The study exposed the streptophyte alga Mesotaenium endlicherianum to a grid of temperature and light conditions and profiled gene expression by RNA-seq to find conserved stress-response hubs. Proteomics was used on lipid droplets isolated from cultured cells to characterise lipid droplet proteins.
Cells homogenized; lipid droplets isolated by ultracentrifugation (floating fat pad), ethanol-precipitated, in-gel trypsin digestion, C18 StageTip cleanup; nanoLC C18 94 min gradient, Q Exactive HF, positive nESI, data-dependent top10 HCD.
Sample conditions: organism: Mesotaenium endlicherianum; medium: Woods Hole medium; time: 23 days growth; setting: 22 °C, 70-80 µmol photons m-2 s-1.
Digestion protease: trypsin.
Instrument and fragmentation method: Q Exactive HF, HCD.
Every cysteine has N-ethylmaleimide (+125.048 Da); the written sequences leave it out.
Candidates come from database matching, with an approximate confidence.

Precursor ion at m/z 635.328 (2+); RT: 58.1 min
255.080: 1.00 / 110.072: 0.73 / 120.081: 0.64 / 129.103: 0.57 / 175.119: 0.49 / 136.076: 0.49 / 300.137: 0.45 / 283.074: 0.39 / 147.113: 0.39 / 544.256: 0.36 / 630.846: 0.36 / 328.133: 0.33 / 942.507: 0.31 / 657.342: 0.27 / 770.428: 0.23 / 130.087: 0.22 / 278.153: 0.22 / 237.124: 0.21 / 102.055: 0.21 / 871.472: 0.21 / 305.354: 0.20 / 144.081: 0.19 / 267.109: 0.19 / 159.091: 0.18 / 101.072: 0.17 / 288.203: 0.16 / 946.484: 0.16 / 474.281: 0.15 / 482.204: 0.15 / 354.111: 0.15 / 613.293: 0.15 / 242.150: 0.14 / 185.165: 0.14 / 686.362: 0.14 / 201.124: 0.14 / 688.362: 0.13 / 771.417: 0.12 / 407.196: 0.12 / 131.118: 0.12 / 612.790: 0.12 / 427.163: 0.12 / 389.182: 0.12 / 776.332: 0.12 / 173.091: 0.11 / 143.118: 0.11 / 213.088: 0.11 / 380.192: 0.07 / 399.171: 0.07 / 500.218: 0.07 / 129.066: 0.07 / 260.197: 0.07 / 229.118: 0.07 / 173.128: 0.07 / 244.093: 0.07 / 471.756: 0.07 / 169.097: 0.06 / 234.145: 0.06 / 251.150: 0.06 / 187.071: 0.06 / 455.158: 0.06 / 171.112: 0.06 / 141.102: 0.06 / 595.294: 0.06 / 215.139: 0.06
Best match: CVATLLHEMK (confidence 0.90)
Calculated mass: 1268.6257 Da | Bond coverage: 8 of 9 | Measured neutral mass: 1268.641 Da | Order taken from the database: C1-V2
Fragment annotation:
y(1)	147.113
y(2)	278.153
y(3)	407.196
y(4)	544.256
y(5)	657.342
y(6)	770.428
y(7)	871.472
y(8)	942.507
y(8)^2	471.756
b(2)	328.133
b(3)	399.171
b(4)	500.218
y(1)-H2O	129.103
y(1)-NH3	130.087
y(3)-H2O	389.182
b(4)-H2O	482.204
b(5)-H2O	595.294
a(2)	300.137
internal LHE	380.192
E immonium	102.055
H immonium	110.072